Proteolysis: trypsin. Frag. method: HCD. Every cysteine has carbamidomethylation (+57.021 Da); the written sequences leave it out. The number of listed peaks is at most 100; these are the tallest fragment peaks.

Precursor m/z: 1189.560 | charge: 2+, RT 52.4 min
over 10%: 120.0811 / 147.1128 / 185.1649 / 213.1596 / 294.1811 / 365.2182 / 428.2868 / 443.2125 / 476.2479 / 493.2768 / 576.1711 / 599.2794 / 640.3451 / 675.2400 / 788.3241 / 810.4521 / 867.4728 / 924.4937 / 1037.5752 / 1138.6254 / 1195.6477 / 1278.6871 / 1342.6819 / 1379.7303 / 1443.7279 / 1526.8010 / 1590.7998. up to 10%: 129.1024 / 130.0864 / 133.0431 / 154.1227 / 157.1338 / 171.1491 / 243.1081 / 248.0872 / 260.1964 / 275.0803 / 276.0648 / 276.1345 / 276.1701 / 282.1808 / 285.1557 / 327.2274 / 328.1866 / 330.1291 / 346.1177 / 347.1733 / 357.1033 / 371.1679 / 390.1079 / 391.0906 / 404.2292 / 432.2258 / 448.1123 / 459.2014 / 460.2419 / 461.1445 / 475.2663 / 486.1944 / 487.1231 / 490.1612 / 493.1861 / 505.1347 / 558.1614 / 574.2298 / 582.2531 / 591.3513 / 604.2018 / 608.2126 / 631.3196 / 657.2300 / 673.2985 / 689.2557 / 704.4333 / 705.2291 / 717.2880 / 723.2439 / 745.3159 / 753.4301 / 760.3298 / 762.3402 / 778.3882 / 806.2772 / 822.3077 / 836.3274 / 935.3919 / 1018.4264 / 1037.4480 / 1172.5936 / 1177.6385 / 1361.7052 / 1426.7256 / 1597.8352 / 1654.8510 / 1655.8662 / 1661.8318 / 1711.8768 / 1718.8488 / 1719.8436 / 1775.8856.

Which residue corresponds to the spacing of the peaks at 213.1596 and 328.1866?
The gap equals 115.0270 and corresponds to aspartate (D), which has a residue mass of 115.0269.

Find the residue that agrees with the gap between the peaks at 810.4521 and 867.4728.
The peaks are 57.0207 apart, matching glycine (G) with residue mass 57.0215.

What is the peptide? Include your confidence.
IVDDCGGAFTM[Oxidation]GTIGGGIFQAFK (prob. 0.99)

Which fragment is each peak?
147.1128  y1 +K
294.1811  y2 +F
365.2182  y3 +A
493.2768  y4 +Q
640.3451  y5 +F
753.4301  y6 +I
810.4521  y7 +G
867.4728  y8 +G
924.4937  y9 +G
1037.5752  y10 +I
1138.6254  y11 +T
1195.6477  y12 +G
1342.6819  y13 +M[Oxidation]
1443.7279  y14 +T
1590.7998  y15 +F
1661.8318  y16 +A
1718.8488  y17 +G
1775.8856  y18 +G
213.1596  b2 +IV
328.1866  b3 +D
443.2125  b4 +D
717.2880  b7 +CGG
788.3241  b8 +A
935.3919  b9 +F
129.1024  y1-18
130.0864  y1-17
276.1701  y2-18
475.2663  y4-18
476.2479  y4-17
1177.6385  y12-18
1278.6871  y13-64
1379.7303  y14-64
1526.8010  y15-64
1597.8352  y16-64
1654.8510  y17-64
1711.8768  y18-64
1018.4264  b10-18
185.1649  a2
760.3298  a8
275.0803  int. CGG
276.0648  int. DC
276.1345  int. FQ
285.1557  int. IGGG
330.1291  int. VDD
346.1177  int. CGGA
347.1733  int. FQA
390.1079  int. DCGG
391.0906  int. DDC
448.1123  int. DDCG
490.1612  int. VDDC
120.0811  imm(F)
133.0431  imm(C(cam))
1655.8662  y17-64 isotope
1719.8436  y17 isotope

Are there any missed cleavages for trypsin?
No site was missed.

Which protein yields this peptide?
Mitochondrial import inner membrane translocase subunit Tim17-A (Timm17a, Q9Z0V8), residues 13 to 35.

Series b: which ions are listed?
b2, b3, b4, b7, b8 and b9.